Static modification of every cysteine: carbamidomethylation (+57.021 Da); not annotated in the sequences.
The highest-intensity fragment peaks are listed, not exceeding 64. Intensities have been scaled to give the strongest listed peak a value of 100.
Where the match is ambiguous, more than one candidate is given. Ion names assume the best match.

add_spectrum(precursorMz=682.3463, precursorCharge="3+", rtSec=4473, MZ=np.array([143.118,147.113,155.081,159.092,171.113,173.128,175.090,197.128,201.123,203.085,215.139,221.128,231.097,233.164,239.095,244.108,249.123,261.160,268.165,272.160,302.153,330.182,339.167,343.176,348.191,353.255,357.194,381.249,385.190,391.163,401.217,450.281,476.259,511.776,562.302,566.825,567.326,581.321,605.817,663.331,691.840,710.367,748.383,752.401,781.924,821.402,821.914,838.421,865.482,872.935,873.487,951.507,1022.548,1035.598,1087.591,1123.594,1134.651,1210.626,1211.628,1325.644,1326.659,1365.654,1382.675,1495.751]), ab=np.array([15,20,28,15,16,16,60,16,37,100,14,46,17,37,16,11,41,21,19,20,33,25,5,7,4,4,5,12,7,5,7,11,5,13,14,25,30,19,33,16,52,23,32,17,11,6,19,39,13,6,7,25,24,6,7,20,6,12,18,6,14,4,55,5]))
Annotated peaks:
143.118 internal AV-CO
171.113 internal AV
173.128 internal VT-CO
175.090 a(2)
201.123 internal VT
203.085 b(2)
221.128 internal TF-CO
233.164 internal FI-CO
249.123 internal TF
261.160 internal FI
272.160 internal AVT
302.153 b(3)
330.182 internal VTF-H2O
348.191 internal VTF
385.190 b(4)-H2O
450.281 y(3)
476.259 y(7) 2+
511.776 y(8) 2+
562.302 y(9) 2+
581.321 y(4)
605.817 y(10) 2+
663.331 y(11) 2+
691.840 y(12) 2+
710.367 y(5)
748.383 y(13) 2+
821.402 y(6)-NH3
821.914 y(14) 2+
838.421 y(6)
951.507 y(7)
1022.548 y(8)
1123.594 y(9)
1210.626 y(10)
1211.628 y(10) iso1
1325.644 y(11)
1365.654 y(12)-NH3
1382.675 y(12)
1495.751 y(13)
Possible sequences:
1. MAVTFIGN(+0.98)STAIQEMFKR [confident, 99%]
PTMs: deamidation on N8
Chemical formula: C90H145N23O27S2
Explained intensity: 73%
Observed mass: 2044.017 Da
Order taken from the database: M1-A2, F16-R18

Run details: The protease used was trypsin. Acquisition instrument: Q Exactive HF.